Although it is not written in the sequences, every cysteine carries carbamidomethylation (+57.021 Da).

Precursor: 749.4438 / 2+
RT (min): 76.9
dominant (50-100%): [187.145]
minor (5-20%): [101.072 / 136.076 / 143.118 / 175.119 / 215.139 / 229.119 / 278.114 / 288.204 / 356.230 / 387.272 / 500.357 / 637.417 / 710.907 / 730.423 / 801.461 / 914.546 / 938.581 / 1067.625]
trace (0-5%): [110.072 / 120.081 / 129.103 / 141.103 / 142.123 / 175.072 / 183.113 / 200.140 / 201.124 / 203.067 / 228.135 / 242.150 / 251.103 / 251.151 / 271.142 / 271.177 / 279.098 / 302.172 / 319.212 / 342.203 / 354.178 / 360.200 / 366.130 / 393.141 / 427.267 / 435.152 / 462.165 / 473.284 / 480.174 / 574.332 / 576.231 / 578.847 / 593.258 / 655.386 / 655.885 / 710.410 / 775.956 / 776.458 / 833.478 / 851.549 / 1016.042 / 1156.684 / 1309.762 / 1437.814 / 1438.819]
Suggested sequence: DLIK(+114.04)LAGVTLGQR - almost certain, 99%
Mods: a diglycine remnant of ubiquitin on K4; Calculated monoisotopic mass: 1496.8675 Da; Precursor mass error: +3.7 ppm; Intensity explained: 22%; Protein's organism: Homo sapiens; Measured neutral mass: 1496.873 Da
Peak annotations: 101.072: immonium Q; 175.119: y1; 201.124: a2; 229.119: b2; 342.203: b3; 360.200: y3; 473.284: y4; 574.332: y5; 578.847: y10++; 655.386: y6-H2O; 730.423: y7; 801.461: y8; 914.546: y9; 1156.684: y10

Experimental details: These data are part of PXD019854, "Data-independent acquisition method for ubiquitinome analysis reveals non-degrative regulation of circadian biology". The sample material stems from Homo sapiens. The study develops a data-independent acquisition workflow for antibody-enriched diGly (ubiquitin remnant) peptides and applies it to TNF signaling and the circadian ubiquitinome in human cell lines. Recorded for this sample: strain: U2OS; material: cells; treatment: MG132 (proteasome inhibitor); dose: 10 µM; time: 4 h; medium: DMEM with 10% fetal bovine serum; extract: diGly (K-ε-GG) antibody enrichment; fraction: pool P2. The protease used was trypsin. The mass spectrometer used was Q Exactive, with HCD as the fragmentation method.